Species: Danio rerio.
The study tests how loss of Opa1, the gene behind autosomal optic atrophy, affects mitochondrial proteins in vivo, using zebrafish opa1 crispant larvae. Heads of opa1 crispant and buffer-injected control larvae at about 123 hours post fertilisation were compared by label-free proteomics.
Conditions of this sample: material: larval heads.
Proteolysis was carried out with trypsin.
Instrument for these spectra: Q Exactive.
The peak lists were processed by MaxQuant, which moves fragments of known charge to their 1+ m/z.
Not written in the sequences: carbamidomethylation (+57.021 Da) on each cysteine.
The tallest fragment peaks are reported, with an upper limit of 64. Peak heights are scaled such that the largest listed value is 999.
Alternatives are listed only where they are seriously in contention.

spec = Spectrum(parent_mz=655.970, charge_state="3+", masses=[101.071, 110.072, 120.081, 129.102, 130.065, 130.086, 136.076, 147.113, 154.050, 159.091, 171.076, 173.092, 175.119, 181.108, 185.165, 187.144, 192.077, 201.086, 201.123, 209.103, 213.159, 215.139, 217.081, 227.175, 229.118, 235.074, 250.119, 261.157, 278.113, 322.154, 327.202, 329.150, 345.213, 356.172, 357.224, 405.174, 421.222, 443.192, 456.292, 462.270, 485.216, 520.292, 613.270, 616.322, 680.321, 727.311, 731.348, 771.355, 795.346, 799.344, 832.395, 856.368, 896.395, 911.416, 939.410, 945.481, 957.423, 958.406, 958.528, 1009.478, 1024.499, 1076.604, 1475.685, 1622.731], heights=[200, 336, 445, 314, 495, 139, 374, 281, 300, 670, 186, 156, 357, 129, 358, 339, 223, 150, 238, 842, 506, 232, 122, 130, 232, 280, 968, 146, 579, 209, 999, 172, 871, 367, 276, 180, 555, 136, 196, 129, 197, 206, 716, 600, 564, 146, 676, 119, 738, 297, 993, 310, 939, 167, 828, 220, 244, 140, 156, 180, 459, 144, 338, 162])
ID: AHFEQWGTLTDCVVM[Oxidation]R
Certainty: 99%
Modifications: oxidation on M15
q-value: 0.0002
Neutral mass: 1964.888 Da
Stretches of unproven order: A1-H2
Peak assignments:
* 101.07 = imm(Q)
* 110.07 = imm(H)
* 120.08 = imm(F)
* 159.09 = imm(W)
* 175.12 = y1
* 181.11 = a2
* 209.10 = b2
* 322.15 = y2
* 356.17 = b3
* 357.22 = y3-CH4SO
* 405.17 = FEQ internal
* 421.22 = y3
* 456.29 = y4-CH4SO
* 485.22 = b4
* 520.29 = y4
* 613.27 = b5
* 616.32 = y5-CH4SO
* 680.32 = y5
* 731.35 = y6-CH4SO
* 771.36 = a6
* 795.35 = y6
* 799.34 = b6
* 832.40 = y7-CH4SO
* 856.37 = b7
* 896.40 = y7
* 939.41 = b8-H2O
* 945.48 = y8-CH4SO
* 957.42 = b8
* 1009.48 = y8